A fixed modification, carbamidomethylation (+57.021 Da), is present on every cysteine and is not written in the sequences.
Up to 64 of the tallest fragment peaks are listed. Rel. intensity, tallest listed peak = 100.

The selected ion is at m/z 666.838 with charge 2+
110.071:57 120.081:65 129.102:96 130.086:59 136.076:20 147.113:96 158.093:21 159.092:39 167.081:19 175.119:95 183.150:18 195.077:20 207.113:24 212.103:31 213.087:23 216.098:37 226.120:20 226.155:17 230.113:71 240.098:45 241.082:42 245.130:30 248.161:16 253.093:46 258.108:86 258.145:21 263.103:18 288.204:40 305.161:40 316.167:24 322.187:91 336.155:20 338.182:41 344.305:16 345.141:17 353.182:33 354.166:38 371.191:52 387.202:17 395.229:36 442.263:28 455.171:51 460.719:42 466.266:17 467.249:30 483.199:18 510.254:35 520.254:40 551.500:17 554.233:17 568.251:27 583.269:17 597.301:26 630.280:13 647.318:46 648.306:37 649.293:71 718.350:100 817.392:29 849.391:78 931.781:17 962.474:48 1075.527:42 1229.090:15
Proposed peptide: QELLMAHDFTK
Probability: 99%
Could also be: nothing close
Modifications: none
Elemental formula: C59H93N15O18S
Calculated monoisotopic mass: 1331.6544 Da
Cleavages seen: 9 of 10
Source protein: EH domain-containing protein 2 (EHD2, Q9NZN4)
Residues: 360-370
Neutral mass: 1331.661 Da
Peak labels: immonium H at 110.071, immonium F at 120.081, y1-H2O at 129.102, y1-NH3 at 130.086, y1 at 147.113, a2 at 230.113, b2-H2O at 240.098, b2-NH3 at 241.082, internal-LM at 245.130, y2 at 248.161, internal-HD at 253.093, b2 at 258.108, internal-DF at 263.103, internal-LMA at 316.167, b3-H2O at 353.182, b3-NH3 at 354.166, b3 at 371.191, y3 at 395.229, internal-MAHD at 455.171, b8-H2O²⁺ at 460.719, b4-H2O at 466.266, b4-NH3 at 467.249, y4 at 510.254, b5-H2O at 597.301, y5 at 647.318, y6 at 718.350, y7 at 849.391, y8 at 962.474

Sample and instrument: The sample comes from Homo sapiens. Experimental condition: clinical group: histologically normal; time: adult; material: ovary; extract: basic reversed-phase peptide fractionation; method: basic reversed-phase fractionation, LTQ Orbitrap Elite; fraction: 19. Tandem mass spectra were obtained by HCD.